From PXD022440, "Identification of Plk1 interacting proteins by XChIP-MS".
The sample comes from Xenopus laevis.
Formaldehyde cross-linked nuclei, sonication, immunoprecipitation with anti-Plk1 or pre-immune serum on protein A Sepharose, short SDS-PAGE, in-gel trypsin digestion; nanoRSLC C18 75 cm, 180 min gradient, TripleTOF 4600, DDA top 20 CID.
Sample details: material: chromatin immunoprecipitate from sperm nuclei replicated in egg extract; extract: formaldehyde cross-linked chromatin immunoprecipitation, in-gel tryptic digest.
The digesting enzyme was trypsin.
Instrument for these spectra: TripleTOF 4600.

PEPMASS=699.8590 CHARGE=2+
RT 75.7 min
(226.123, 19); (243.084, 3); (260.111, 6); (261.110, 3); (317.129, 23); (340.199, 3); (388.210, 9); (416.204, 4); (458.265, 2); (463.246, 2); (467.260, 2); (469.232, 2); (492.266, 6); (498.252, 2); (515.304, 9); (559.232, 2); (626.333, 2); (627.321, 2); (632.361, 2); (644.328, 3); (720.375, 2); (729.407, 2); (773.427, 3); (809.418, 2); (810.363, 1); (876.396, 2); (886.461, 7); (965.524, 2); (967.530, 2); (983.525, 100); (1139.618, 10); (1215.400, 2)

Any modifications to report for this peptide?
Yes. Modification entry: carbamidomethylation on C2.

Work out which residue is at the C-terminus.
Arginine, i.e. R.

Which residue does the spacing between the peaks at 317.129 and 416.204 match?
The interval measures 99.075 and matches valine (V), residue mass 99.068.

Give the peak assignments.
| m/z | ion |
|---|---|
| 458.265 | y4+ |
| 515.304 | y5+ |
| 644.328 | y6+ |
| 886.461 | y8+ |
| 983.525 | y9+ |
| 492.266 | y9++ |
| 1139.618 | y11+ |
| 260.111 | b2+ |
| 317.129 | b3+ |
| 416.204 | b4+ |
| 626.333 | b6+ |
| 627.321 | y6-NH3+ |
| 965.524 | y9-H2O+ |
| 469.232 | internal-PIEE |

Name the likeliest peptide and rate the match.
VC[Carbamidomethyl]GVPIEEGPVSR
Confidence: confident, 99%

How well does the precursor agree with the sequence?
The calculated m/z equals 699.8559; accordingly, the error equals +4.4 ppm.

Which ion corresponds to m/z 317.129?
m/z 317.129 = b3+; the first 3 residues (VCG), charge 1+.

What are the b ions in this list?
b2, b3, b4 and b6.